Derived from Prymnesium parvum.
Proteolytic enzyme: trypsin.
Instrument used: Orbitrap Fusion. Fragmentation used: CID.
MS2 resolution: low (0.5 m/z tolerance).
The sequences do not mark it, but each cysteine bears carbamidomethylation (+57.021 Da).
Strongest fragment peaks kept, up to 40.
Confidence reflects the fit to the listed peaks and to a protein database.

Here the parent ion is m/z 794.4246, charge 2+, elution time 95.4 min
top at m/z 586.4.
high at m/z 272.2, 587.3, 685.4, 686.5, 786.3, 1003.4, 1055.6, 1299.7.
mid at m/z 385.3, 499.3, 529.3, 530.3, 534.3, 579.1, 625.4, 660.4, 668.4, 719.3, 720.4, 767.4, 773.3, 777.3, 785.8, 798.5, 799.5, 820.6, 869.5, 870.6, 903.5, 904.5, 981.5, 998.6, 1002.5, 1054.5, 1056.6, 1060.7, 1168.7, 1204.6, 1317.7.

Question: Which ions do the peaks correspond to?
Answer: 272.2 is y2+, 385.3 is y3+, 499.3 is y10++, 529.3 is y5+, 534.3 is b5+, 586.4 is y6+, 587.3 is y6+ isotope, 668.4 is y7-NH3+ or y14-H2O++, 685.4 is y7+, 719.3 is b7+, 773.3 is b8-NH3+, 786.3 is parent-NH3++, 798.5 is y8+, 869.5 is y9+, 903.5 is b9+, 904.5 is b9+ isotope, 1002.5 is b10+, 1054.5 is y11+, 1299.7 is b14-NH3+

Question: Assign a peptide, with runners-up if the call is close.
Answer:
  FSDALGQALVGGSIPR (confident)

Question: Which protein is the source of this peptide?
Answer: Chalcone isomerase domain-containing protein (AB1Y20_016886, A0AB34ICK5), residues 149 to 164.